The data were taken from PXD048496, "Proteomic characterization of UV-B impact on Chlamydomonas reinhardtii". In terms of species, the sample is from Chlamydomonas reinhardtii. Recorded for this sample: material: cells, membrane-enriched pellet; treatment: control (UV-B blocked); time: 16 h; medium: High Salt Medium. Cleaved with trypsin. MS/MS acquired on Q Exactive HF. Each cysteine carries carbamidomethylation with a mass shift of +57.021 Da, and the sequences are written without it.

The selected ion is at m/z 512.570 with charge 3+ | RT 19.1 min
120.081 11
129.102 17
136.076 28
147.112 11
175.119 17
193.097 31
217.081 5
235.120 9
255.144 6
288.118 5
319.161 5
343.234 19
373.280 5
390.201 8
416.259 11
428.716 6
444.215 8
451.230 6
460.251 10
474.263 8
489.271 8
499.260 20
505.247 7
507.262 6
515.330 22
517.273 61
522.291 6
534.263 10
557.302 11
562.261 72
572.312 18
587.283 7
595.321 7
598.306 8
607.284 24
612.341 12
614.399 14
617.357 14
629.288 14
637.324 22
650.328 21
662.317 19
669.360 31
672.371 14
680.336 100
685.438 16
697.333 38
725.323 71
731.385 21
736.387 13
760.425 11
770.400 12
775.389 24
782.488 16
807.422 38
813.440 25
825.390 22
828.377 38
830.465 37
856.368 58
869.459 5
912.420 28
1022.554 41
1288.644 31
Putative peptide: RFEEYMYGTSPR [very high, 99%]
PTMs: none
Molecular formula: C68H98N18O21S
Cleavages seen: 6 of 11
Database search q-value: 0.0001
Precursor neutral mass: 1534.688 Da
Order taken from the database: R1-E4, T9-P11
Ions assigned: 175.119 (y1); 460.251 (y4); 517.273 (y5); 680.336 (y6); 562.261 (b4); 725.323 (b5); 856.368 (b6); 255.144 (y2-NH3); 499.260 (y5-H2O); 534.263 (a4); 697.333 (a5); 120.081 (imm(F)); 136.076 (imm(Y))